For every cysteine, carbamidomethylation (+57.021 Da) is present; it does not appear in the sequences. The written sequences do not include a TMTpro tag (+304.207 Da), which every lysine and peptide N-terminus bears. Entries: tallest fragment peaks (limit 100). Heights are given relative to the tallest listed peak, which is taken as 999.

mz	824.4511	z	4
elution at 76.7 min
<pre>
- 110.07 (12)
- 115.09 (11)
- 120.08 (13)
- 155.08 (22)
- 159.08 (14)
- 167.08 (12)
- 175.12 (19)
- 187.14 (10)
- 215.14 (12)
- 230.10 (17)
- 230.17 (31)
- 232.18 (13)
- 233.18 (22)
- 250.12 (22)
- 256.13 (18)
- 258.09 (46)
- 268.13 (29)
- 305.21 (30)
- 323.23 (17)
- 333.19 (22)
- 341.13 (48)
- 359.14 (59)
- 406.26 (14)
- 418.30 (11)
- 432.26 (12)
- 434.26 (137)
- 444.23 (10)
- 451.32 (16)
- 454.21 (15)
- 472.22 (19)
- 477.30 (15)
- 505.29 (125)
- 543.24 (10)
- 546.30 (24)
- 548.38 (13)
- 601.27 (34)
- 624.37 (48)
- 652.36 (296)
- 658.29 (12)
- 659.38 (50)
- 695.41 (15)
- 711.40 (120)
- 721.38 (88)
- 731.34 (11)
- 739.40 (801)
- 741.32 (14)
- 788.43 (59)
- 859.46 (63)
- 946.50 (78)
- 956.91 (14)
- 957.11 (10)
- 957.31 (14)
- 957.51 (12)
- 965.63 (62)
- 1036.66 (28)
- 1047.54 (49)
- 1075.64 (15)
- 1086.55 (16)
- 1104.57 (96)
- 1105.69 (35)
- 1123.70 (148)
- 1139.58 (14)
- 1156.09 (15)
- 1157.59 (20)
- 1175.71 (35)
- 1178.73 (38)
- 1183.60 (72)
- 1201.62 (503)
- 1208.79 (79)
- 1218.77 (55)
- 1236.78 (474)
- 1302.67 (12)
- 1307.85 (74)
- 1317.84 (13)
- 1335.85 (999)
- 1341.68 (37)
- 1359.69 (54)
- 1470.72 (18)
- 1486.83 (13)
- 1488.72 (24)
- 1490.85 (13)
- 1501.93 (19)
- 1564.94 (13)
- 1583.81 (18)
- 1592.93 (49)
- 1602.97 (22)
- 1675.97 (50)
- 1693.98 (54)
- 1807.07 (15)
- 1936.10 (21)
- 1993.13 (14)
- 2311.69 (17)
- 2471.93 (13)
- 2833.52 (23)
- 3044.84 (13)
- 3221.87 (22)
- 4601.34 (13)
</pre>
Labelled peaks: 175.12 y1 +R, 333.19 y3 +GT, 432.26 y4 +V, 546.30 y5 +N, 659.38 y6 +L, 788.43 y7 +E, 859.46 y8 +A, 946.50 y9 +S, 1047.54 y10 +T, 1104.57 y11 +G, 1201.62 y12 +P, 1302.67 y13 +T, 1359.69 y14 +G, 1488.72 y15 +E, 1086.55 y21^2, 418.30 b1 +L, 965.63 b3 +KD, 1036.66 b4 +A, 1123.70 b5 +S, 1236.78 b6 +L, 1335.85 b7 +V, 1592.93 b9 +PC, 1693.98 b10 +T, 1807.07 b11 +L, 1936.10 b12 +E, 1993.13 b13 +G, 1183.60 y12-18, 1341.68 y14-18, 1470.72 y15-18, 1583.81 y16-18, 1105.69 b5-18, 1218.77 b6-18, 1317.84 b7-18, 1675.97 b10-18, 1208.79 a6, 1307.85 a7, 1564.94 a9, 155.08 PG internal, 159.08 AS internal, 187.14 TL-28 internal, 215.14 TL internal, 230.10 PC-28 internal, 256.13 GTP internal, 258.09 PC internal, 341.13 PCT-18 internal, 359.14 PCT internal, 472.22 PCTL internal, 543.24 PGTSAE internal, 601.27 PCTLE internal, 658.29 PCTLEG internal, 305.21 cleaved tag
Best match: LKDASLVPCTLEGTPGTSAELNVGTR
Match probability: 0.99
Alternative assignments: none found
Mods: only the fixed ones | Calculated mass: 3293.7786 Da | Mass error: -1.0 ppm | Share of listed intensity explained: 62% | Bonds covered: 22 of 25 | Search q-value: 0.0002 | Source protein: RELT-like protein 2 (Rell2, Q5FVJ4) | Position in protein: 241-266 | Neutral mass: 3293.775 Da | Order not fixed by the main ion series: K2-D3, P8-C9, G24-T25

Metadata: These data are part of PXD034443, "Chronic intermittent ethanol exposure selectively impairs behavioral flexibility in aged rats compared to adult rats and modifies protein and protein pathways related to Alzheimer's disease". Biological source: Rattus norvegicus. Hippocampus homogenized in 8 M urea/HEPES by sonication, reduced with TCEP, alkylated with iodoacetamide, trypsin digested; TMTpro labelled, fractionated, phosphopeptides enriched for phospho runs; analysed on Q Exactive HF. The sample: material: hippocampus; time: aged (70 weeks old at start); tmt mix: ethanol gavage and water gavage rats; fraction: 7. Protein cleavage by trypsin. Spectrometer: Q Exactive HF.